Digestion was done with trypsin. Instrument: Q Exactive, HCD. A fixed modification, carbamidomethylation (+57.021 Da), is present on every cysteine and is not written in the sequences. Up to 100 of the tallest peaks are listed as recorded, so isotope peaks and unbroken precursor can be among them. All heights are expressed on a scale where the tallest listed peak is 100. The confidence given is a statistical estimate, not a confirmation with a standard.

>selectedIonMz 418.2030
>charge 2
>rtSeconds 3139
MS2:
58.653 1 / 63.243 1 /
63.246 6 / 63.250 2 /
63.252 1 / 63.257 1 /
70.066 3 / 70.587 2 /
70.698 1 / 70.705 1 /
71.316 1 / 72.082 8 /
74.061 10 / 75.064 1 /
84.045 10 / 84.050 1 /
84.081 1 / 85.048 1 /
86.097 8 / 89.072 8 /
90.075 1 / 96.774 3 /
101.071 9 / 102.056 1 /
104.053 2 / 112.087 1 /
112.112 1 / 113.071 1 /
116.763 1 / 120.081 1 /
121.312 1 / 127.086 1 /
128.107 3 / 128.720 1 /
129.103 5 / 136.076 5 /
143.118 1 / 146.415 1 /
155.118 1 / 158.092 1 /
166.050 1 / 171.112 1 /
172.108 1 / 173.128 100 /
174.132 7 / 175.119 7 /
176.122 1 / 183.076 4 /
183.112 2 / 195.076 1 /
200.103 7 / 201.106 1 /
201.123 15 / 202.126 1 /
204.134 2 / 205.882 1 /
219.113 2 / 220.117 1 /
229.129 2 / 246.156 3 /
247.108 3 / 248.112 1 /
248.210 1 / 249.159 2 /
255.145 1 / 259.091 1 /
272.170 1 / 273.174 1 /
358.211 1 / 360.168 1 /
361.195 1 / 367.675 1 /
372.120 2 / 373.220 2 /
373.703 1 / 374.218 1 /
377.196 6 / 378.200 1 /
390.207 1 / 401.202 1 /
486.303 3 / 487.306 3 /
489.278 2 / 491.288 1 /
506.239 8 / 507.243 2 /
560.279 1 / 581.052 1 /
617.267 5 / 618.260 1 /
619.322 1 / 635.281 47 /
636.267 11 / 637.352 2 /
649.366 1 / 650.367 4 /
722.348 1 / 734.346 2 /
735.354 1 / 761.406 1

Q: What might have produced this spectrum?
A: TVEEMAR [99%]

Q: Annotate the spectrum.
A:
mz,ion
175.119,y1
246.156,y2
377.196,y3
506.239,y4
635.281,y5
734.346,y6
367.675,y6²⁺
201.123,b2
158.092,y1-NH3
229.129,y2-NH3
360.168,y3-NH3
617.267,y5-H2O
618.260,y5-NH3
183.112,b2-H2O
74.061,a1
173.128,a2
259.091,int(EE)
72.082,immonium V
84.045,immonium E-H2O
102.056,immonium E
104.053,immonium M
112.087,immonium R-NH3
75.064,a1+i
85.048,immonium E-H2O+i
174.132,a2+i
176.122,y1+i
202.126,b2+i
378.200,y3+i
507.243,y4+i
735.354,y6+i

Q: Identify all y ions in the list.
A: y1, y2, y3, y4, y5 and y6.

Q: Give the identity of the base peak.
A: The peak at m/z 173.128 is assigned to a2, which represents the first 2 residues (TV), charge 1+, minus CO.

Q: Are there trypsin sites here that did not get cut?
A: Missed cleavages: none.

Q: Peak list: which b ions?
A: b2.